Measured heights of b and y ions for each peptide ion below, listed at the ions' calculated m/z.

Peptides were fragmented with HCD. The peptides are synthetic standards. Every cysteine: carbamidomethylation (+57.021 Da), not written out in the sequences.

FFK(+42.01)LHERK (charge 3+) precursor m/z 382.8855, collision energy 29
- 147.113:11 y1
- 285.161:14 y4²⁺
- 303.214:11 y2
- 341.703:9 y5²⁺
- 426.756:68 y6²⁺
- 432.257:19 y3
- 465.250:1 b3
- 500.290:100 y7²⁺
- 569.315:46 y4
- 682.399:56 y5
- 852.505:5 y6

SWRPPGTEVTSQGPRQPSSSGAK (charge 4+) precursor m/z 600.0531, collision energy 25
- 147.113:3 y1
- 264.140:1 b4²⁺
- 274.119:10 b2
- 341.177:1 b6²⁺
- 391.701:6 b7²⁺
- 429.553:1 y13³⁺
- 430.220:7 b3
- 456.222:17 b8²⁺
- 463.236:10 y14³⁺
- 496.258:5 y15³⁺
- 505.756:12 b9²⁺
- 507.770:6 y10²⁺
- 536.281:14 y11²⁺
- 546.278:2 b15³⁺
- 556.280:7 b10²⁺
- 572.955:1 y17³⁺
- 599.796:54 b11²⁺
- 600.310:91 y12²⁺
- 624.313:1 y19³⁺
- 633.320:3 y7
- 643.826:38 y13²⁺
- 656.664:7 y20³⁺
- 663.826:1 b12²⁺
- 681.347:7 b6
- 692.336:2 b13²⁺
- 694.350:100 y14²⁺
- 708.698:39 y21³⁺
- 743.884:42 y15²⁺
- 761.379:21 y8
- 770.724:5 y22³⁺
- 782.394:8 b7
- 808.405:16 y16²⁺
- 887.440:2 y18²⁺
- 911.437:24 b8
- 1010.505:6 b9

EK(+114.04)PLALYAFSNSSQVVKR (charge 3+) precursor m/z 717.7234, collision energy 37
- 175.119:45 y1
- 303.214:18 y2
- 358.724:2 y6²⁺
- 372.188:32 b2
- 402.282:21 y3
- 465.258:3 b7²⁺
- 501.351:15 y4
- 502.778:9 y9²⁺
- 576.312:9 y10²⁺
- 611.831:5 y11²⁺
- 629.409:15 y5
- 653.362:10 b5
- 693.362:5 y12²⁺
- 716.441:32 y6
- 718.364:27 b12²⁺
- 766.446:27 b6
- 785.423:6 y14²⁺
- 803.473:37 y7
- 890.491:8 y16²⁺
- 917.516:53 y8
- 929.509:8 b7
- 1000.546:6 b8
- 1004.548:100 y9
- 1151.617:69 y10
- 1222.654:64 y11
- 1385.717:41 y12
- 1498.801:12 y13
- 1569.838:10 y14

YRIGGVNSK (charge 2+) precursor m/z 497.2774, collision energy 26
- 147.113:46 y1
- 234.145:69 y2
- 320.172:21 b2
- 348.188:26 y3
- 380.709:13 b7²⁺
- 415.746:3 y8²⁺
- 424.225:15 b8²⁺
- 433.256:7 b3
- 447.256:3 y4
- 490.277:7 b4
- 504.278:6 y5
- 547.299:12 b5
- 561.299:15 y6
- 646.367:65 b6
- 674.383:34 y7
- 760.410:100 b7
- 847.442:62 b8

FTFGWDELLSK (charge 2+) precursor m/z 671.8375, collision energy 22
- 147.113:6 y1
- 234.145:28 y2
- 249.123:98 b2
- 347.229:11 y3
- 396.192:5 b3
- 445.735:3 y7²⁺
- 453.213:12 b4
- 460.313:6 y4
- 547.779:100 y9²⁺
- 589.356:6 y5
- 598.303:18 y10²⁺
- 639.293:8 b5
- 704.383:28 y6
- 754.320:2 b6
- 883.362:1 b7
- 890.462:19 y7
- 947.483:48 y8
- 996.446:2 b8
- 1094.552:75 y9
- 1109.530:3 b9
- 1195.599:7 y10

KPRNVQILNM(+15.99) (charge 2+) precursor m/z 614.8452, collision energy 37
- 166.053:100 y1
- 226.155:3 b2
- 280.096:88 y2
- 298.187:4 b5²⁺
- 362.217:72 b6²⁺
- 382.256:8 b3
- 393.180:10 y3
- 418.759:53 b7²⁺
- 475.301:12 b8²⁺
- 496.299:10 b4
- 506.264:2 y4
- 532.322:6 b9²⁺
- 723.426:96 b6
- 836.510:69 b7
- 949.594:49 b8
- 1063.637:25 b9
- 1100.588:4 y9